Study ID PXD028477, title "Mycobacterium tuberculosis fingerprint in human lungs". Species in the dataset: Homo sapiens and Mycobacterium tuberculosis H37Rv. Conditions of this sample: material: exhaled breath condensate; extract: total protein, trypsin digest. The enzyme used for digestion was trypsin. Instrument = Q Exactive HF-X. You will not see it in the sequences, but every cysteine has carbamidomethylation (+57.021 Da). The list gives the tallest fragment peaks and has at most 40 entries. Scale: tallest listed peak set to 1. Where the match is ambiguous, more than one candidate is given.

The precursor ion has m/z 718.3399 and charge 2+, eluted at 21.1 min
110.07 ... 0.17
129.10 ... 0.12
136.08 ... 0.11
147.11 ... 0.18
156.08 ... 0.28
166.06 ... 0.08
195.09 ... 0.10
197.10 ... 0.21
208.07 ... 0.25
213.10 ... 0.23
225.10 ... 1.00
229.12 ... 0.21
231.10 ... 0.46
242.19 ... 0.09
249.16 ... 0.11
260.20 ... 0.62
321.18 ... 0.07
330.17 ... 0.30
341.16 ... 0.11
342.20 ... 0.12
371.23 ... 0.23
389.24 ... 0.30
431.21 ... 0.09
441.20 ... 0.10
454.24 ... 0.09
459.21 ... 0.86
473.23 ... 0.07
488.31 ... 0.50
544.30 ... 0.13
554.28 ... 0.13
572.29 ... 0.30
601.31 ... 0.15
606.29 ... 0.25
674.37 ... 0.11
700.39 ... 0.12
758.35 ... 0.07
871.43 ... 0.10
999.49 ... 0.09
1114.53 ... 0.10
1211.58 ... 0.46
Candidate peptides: {"SHPGGGDQVFIQGH": 0.99}
Modified residues: none | Calculated mass: 1434.6640 Da | Bonds covered: 8 of 13 | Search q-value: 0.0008 | Taxon: Mycobacterium tuberculosis | Cleavage: one end was not made by the enzyme | Stretches of unproven order: S1-H2, G4-Q8
Explained peaks: 225.10: b2, 1211.58: y12, 156.08: y1, 606.29: y12 2+, 213.10: y2, 197.10: a2, 110.07: H immonium, 601.31: y5, 700.39: y6, 341.16: y3, 1114.53: y11, 195.09: y2-H2O, 454.24: y4